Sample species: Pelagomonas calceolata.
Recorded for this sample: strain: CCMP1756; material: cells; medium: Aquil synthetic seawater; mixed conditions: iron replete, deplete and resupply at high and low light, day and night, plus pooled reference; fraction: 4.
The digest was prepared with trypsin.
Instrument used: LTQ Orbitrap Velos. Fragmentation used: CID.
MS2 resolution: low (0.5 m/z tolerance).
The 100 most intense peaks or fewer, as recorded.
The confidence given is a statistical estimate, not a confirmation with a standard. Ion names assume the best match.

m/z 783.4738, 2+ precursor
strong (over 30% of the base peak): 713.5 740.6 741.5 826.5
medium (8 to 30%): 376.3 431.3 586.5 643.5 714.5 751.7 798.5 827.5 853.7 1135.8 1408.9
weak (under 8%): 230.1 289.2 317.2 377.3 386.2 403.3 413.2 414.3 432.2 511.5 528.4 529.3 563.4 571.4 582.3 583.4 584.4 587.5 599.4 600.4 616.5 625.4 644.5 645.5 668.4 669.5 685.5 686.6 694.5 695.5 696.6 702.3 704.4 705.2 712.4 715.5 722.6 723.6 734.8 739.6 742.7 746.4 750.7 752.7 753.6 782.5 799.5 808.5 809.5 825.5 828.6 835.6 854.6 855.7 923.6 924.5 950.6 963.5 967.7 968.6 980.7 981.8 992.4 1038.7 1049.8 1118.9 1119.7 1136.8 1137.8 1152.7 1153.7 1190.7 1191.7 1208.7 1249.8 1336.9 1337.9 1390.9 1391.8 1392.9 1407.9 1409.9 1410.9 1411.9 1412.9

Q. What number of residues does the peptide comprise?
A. The peptide has 11 residues.

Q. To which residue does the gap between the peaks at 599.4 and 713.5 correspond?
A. The gap amounts to 114.1; the matching residue is asparagine (N) at residue mass 114.0.

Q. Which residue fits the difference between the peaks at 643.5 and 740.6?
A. The spacing of 97.1 matches proline (P), whose residue mass is 97.1.

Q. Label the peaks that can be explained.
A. 376.3 y1 +K(+229.16) | 586.5 y3 +PL | 643.5 y4 +G | 740.6 y5 +P | 853.7 y6 +L | 967.7 y7 +N | 1038.7 y8 +A | 1135.8 y9 +P | 1249.8 y10 +N | 317.2 b1 +(+229.16)-S | 431.3 b2 +N | 528.4 b3 +P | 599.4 b4 +A | 713.5 b5 +N | 826.5 b6 +L | 980.7 b8 +PG | 1190.7 b10 +PL | 722.6 y5-H2O | 414.3 b2-NH3 | 582.3 b4-NH3 | 695.5 b5-H2O | 696.6 b5-NH3 | 808.5 b6-H2O | 403.3 a2 | 571.4 a4 | 685.5 a5 | 798.5 a6 | 377.3 y1 isotope | 432.2 b2 isotope | 529.3 b3 isotope | 587.5 y3 isotope | 600.4 b4 isotope | 644.5 y4 isotope | 714.5 b5 isotope | 741.5 y5 isotope | 827.5 b6 isotope | 854.6 y6 isotope | 968.6 y7 isotope | 981.8 b8 isotope | 1136.8 y9 isotope | 1191.7 b10 isotope

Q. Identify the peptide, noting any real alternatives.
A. (+229.16)-SNPANLPGPLK(+229.16) (very high)

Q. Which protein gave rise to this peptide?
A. IPT/TIG domain-containing protein (PCAL00307_LOCUS12228, A0A7S3ZX14), residues 304 to 314; it is shared, with other genes numbering 1.

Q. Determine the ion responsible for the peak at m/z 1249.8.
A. m/z: 1249.8 | Ion: y10 | Description: the last 10 residues (NPANLPGPLK), charge 1+